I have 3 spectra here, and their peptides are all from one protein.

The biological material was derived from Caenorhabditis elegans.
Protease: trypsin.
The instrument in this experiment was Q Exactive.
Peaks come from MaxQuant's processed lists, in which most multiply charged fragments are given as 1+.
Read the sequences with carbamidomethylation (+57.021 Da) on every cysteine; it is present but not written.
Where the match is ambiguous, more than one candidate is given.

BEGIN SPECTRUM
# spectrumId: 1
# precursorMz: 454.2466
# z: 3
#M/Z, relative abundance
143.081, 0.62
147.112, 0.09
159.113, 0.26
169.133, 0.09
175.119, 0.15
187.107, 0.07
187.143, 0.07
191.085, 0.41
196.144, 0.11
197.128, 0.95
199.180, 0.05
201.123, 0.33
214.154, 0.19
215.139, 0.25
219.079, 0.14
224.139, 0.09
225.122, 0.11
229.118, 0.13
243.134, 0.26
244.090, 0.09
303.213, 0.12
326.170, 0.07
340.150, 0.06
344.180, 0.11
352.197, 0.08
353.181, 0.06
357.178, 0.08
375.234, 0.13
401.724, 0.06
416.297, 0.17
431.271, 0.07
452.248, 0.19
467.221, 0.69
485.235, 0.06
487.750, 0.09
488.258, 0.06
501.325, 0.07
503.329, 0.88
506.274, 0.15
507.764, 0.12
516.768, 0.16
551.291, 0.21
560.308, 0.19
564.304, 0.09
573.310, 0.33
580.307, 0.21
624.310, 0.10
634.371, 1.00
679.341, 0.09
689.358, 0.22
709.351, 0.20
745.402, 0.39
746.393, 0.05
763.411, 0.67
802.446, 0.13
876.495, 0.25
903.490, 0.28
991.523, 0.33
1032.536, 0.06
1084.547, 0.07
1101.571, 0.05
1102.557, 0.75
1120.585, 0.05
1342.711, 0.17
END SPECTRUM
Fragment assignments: 147.112 (y1) | 303.213 (y2) | 416.297 (y3) | 503.329 (y4) | 634.371 (y5) | 763.411 (y6) | 876.495 (y7) | 991.523 (y8) | 485.235 (b4) | 745.402 (y6-H2O) | 487.750 (y8-NH3 2+) | 1101.571 (y9-H2O) | 1102.557 (y9-NH3) | 551.291 (y9-H2O 2+) | 224.139 (b2-H2O) | 225.122 (b2-NH3) | 352.197 (b3-H2O) | 353.181 (b3-NH3) | 467.221 (b4-H2O) | 580.307 (b5-H2O) | 709.351 (b6-H2O) | 214.154 (a2) | 191.085 (internal MS-CO) | 201.123 (internal SL) | 215.139 (internal LE-CO) | 219.079 (internal MS) | 229.118 (internal DL) | 243.134 (internal LE) | 244.090 (internal QD) | 357.178 (internal IQD)
Match: QIQDLEMSLRK, probability 99%

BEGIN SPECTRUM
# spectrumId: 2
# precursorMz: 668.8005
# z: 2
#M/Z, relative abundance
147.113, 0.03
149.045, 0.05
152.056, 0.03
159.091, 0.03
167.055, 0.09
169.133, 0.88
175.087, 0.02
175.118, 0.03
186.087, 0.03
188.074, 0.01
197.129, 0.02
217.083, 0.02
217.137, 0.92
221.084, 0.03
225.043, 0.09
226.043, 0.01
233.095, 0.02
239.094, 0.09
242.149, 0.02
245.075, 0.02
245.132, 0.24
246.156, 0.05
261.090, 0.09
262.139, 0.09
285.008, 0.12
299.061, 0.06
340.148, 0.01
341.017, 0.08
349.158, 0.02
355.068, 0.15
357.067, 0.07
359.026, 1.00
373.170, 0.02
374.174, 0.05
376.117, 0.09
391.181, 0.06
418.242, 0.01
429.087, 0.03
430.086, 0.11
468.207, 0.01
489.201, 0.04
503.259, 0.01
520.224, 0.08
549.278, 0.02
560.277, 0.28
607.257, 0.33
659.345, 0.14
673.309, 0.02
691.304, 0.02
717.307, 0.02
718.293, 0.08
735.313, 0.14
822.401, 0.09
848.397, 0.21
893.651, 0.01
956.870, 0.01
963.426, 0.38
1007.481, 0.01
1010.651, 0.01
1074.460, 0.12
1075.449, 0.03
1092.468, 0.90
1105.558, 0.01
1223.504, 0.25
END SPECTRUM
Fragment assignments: 147.113 (y1) | 262.139 (y2) | 391.181 (y3) | 520.224 (y4) | 607.257 (y5) | 735.313 (y6) | 848.397 (y7) | 963.426 (y8) | 1092.468 (y9) | 1223.504 (y10) | 245.132 (b2) | 374.174 (b3) | 489.201 (b4) | 373.170 (y3-H2O) | 717.307 (y6-H2O) | 718.293 (y6-NH3) | 1074.460 (y9-H2O) | 217.137 (a2) | 217.083 (internal SE) | 233.095 (internal ME-CO) | 242.149 (internal LQ) | 245.075 (internal ED) | 261.090 (internal ME) | 376.117 (internal MED)
Match: LMEDLQSEEDK, probability 99%

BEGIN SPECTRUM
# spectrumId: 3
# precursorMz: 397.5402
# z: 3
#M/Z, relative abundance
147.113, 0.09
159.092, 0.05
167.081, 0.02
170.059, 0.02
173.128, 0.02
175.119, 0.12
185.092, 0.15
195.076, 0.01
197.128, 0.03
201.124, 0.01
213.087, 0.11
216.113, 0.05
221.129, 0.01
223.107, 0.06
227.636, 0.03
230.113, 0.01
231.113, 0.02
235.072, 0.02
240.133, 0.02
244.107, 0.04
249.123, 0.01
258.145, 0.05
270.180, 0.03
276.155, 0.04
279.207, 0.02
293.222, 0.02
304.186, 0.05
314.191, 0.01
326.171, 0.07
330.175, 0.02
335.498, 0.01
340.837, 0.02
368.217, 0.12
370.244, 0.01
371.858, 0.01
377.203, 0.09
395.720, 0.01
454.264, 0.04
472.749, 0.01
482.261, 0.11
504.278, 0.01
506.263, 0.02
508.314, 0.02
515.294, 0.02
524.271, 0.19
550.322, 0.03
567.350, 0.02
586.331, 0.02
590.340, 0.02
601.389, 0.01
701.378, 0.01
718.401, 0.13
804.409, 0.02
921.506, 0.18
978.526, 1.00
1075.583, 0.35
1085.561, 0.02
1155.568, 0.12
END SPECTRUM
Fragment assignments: 175.119 (y1) | 304.186 (y4 2+) | 368.217 (y5 2+) | 921.506 (y6) | 978.526 (y7) | 1075.583 (y8) | 213.087 (b2) | 314.191 (y2-NH3) | 590.340 (y4-NH3) | 718.401 (y5-NH3) | 195.076 (b2-H2O) | 185.092 (a2) | 216.113 (internal GW-CO) | 244.107 (internal GW) | 159.092 (immonium W)
Match: DPGWQYLRR, probability 99%

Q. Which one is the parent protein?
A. Myosin-4 (unc-54, P02566).